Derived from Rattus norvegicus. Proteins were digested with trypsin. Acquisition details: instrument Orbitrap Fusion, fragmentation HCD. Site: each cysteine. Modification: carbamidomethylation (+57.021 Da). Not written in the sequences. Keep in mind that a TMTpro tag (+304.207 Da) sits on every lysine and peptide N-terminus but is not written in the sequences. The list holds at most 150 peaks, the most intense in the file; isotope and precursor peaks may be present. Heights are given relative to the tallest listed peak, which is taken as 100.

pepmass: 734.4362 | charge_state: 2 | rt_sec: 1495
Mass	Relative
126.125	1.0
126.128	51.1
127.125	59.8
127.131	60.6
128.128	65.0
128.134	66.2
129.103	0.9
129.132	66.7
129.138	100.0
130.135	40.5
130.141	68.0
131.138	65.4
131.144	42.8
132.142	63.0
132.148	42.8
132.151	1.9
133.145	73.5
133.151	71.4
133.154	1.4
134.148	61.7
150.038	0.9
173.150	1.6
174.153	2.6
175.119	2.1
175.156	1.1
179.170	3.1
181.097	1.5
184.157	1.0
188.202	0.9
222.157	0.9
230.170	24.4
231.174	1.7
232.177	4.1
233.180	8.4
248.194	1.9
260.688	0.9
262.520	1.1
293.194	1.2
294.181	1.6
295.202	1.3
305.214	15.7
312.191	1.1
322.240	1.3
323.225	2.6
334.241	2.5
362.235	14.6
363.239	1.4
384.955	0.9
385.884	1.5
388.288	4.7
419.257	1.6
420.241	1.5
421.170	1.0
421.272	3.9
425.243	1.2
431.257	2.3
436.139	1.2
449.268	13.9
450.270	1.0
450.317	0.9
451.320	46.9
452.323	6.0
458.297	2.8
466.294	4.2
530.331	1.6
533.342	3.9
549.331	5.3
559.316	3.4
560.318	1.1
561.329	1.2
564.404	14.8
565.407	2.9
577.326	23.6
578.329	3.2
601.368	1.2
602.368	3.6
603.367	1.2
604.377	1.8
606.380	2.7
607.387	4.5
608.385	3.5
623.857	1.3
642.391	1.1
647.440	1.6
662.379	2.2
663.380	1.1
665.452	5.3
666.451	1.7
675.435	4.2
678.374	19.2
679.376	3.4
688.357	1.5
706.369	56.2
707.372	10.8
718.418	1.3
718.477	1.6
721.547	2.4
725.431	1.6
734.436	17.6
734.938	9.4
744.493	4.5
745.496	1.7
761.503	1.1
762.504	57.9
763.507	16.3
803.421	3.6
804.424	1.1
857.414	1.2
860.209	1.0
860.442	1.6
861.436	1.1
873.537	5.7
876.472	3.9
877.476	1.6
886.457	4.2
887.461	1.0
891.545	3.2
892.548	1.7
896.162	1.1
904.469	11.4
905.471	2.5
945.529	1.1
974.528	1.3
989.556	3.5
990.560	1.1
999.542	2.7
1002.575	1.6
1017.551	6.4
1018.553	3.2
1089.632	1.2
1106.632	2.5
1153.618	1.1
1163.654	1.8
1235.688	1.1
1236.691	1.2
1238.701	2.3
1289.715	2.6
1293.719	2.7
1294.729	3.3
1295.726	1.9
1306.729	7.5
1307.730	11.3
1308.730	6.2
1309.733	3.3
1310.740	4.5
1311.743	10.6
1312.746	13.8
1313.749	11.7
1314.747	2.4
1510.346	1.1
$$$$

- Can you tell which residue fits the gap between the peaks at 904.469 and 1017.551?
  The step is 113.082; leucine or isoleucine (L/I) has residue mass 113.084 and matches it.

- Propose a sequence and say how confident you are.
  GSQEPTLK (near certain)

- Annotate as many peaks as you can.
    126.125 reporter
  126.128 reporter
  127.125 reporter
  127.131 reporter
  128.128 reporter
  128.134 reporter
  129.132 reporter
  129.138 reporter
  130.135 reporter
  130.141 reporter
  131.138 reporter
  131.144 reporter
  132.142 reporter
  132.148 reporter
  132.151 reporter
  133.145 reporter
  133.151 reporter
  133.154 reporter
  134.148 reporter
  294.181 PTL-H2O internal
  305.214 intact tag
  312.191 PTL internal
  334.241 a1
  362.235 b1
  363.239 b1 isotope
  421.272 a2
  431.257 b2-H2O
  449.268 b2
  450.270 b2 isotope
  451.320 y1
  452.323 y1 isotope
  549.331 a3
  559.316 b3-H2O
  560.318 b3-H2O isotope
  564.404 y2
  565.407 y2 isotope
  577.326 b3
  578.329 b3 isotope
  647.440 y3-H2O
  665.452 y3
  666.451 y3 isotope
  678.374 a4
  679.376 a4 isotope
  688.357 b4-H2O
  706.369 b4
  707.372 b4 isotope
  725.431 precursor-H2O^2
  734.436 precursor^2
  734.938 precursor^2 isotope
  744.493 y4-H2O
  745.496 y4-H2O isotope
  762.504 y4
  763.507 y4 isotope
  803.421 b5
  804.424 b5 isotope
  873.537 y5-H2O
  876.472 a6
  877.476 a6 isotope
  886.457 b6-H2O
  887.461 b6-H2O isotope
  891.545 y5
  892.548 y5 isotope
  904.469 b6
  905.471 b6 isotope
  989.556 a7
  990.560 a7 isotope
  999.542 b7-H2O
  1002.575 y6-NH3
  1017.551 b7
  1018.553 b7 isotope
  1106.632 y7

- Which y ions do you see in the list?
  y1, y2, y3, y4, y5 and y7.

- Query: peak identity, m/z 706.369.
  m/z 706.369 is b4: the first 4 residues (GSQE), charge 1+.

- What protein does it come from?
  F-actin monooxygenase (Mical3, A0A8I6A4K7), residues 1854 to 1861 (not unique: other genes encoding it, 1).

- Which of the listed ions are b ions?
  b1, b2, b3, b4, b5, b6 and b7.